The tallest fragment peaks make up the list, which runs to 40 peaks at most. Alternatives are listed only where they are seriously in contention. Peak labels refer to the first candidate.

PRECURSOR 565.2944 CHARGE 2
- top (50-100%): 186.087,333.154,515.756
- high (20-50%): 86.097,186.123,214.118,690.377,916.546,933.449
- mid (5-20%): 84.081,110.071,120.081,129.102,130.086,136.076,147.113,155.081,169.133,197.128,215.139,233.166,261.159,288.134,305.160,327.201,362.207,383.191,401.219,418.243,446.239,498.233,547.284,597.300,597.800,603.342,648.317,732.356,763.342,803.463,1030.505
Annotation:
imm K-NH3 84.08
imm L/I 86.10
y1-H2O 129.10
y1-NH3 130.09
y1 147.11
a2 169.13
b2 197.13
internal-PGLD 383.19
y10++ 515.76
y6 648.32
y7 763.34
y9 933.45
y10 1030.51
Sequence: VPGLDDVTGEK, 90%
Mods: none
Theoretical neutral mass: 1128.5663 Da
Precursor mass error: +7.1 ppm
Explained intensity: 36%
Backbone bonds with an ion: 5 of 10
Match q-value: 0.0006
Source protein: GTP:AMP phosphotransferase, mitochondrial (Adk3, A0A9P0HKY6)
Stretches of unproven order: G3-L4, D6-E10

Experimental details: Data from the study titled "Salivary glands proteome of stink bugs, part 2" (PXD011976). The biological material was derived from Nezara viridula. Recorded for this sample: material: salivary glands; sex and stage: mature female; extract: soluble protein extract, trypsin digest. Digestion: trypsin. Acquisition instrument: Q Exactive Plus.